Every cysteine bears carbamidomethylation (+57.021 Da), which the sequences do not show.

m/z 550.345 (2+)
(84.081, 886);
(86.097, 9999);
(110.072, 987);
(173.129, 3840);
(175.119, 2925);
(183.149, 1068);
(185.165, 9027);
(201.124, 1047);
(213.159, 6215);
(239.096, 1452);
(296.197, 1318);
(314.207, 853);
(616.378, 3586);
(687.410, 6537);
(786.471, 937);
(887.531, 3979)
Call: VLTVASIIQR
Confidence: 0.99
Elemental formula: C49H90N14O14
Calculated monoisotopic mass: 1098.6761 Da
Intensity explained: 90%
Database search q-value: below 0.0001
Marked peaks: {"86.097": "imm. L/I", "185.165": "a2", "687.410": "y6", "213.159": "b2", "887.531": "y8", "173.129": "internal TV-CO", "616.378": "y5", "175.119": "y1", "296.197": "b3-H2O", "201.124": "internal TV", "314.207": "b3"}

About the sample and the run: organism=Microbacterium sp. LEw-1055. Experimental condition: strain: Viu22. Proteins were digested with trypsin. MS instrument: Q Exactive HF.